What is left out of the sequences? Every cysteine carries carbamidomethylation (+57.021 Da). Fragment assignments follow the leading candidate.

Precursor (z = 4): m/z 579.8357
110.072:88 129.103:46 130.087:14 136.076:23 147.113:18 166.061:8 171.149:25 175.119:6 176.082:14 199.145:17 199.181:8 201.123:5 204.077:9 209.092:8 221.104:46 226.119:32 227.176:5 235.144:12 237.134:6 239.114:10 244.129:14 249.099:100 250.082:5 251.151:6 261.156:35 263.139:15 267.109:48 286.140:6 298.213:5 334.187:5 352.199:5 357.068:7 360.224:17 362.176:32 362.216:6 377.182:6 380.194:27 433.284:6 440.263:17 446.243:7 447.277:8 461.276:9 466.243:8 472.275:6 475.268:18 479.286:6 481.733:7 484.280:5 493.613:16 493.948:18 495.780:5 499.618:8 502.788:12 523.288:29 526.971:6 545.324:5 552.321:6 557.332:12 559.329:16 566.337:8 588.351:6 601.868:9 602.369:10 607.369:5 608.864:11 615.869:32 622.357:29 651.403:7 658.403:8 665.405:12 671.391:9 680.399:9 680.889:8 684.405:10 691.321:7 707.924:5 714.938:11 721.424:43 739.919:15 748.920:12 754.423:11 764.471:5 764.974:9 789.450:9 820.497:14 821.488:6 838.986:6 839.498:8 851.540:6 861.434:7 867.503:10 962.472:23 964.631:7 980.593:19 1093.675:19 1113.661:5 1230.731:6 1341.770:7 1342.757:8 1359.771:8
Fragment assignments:
110.07 → imm H
129.10 → y1-H2O
130.09 → y1-NH3
136.08 → imm Y
147.11 → y1
171.15 → internal-VV-CO
199.15 → internal-VV
199.18 → internal-LL-CO
227.18 → internal-LL
235.14 → internal-VY-CO
237.13 → internal-HV
239.11 → a2
244.13 → y2-NH3
249.10 → b2-H2O
251.15 → internal-HL
261.16 → y2
263.14 → internal-VY
267.11 → b2
286.14 → internal-GVE
298.21 → internal-LLA
352.20 → a3
360.22 → y3
377.18 → internal-YVN
380.19 → b3
461.28 → internal-VVVY
472.28 → b8-H2O²⁺
475.27 → b4-H2O
499.62 → b13³⁺
523.29 → y4
557.33 → b10-H2O²⁺
566.34 → b10²⁺
588.35 → b5-H2O
615.87 → b11²⁺
622.36 → y5
671.39 → b12-H2O²⁺
721.42 → y6
739.92 → b13-H2O²⁺
748.92 → b13²⁺
789.45 → b14-H2O²⁺
820.50 → y7
838.99 → b15-H2O²⁺
1113.66 → b10-H2O
1230.73 → b11
1341.77 → b12-H2O
1342.76 → b12-NH3
1359.77 → b12
Peptide call: EHLLLARQIGVEHVVVYVNK
Estimated probability: 0.99
Modified residues: none
Formula: C106H174N30O28
Monoisotopic mass: 2315.3114 Da
Error: +1.0 ppm
Share of listed intensity explained: 60%
Protein match: Elongation factor Tu, mitochondrial (TUFM, P49411)
Protein positions: 166-185
Protein's organism: Homo sapiens
Observed mass: 2315.314 Da
Residues the ladder does not order: E1-H2, L4-G10

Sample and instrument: Biological source: Homo sapiens. Enzymatic digestion was performed using trypsin. Tandem mass spectra were obtained by HCD.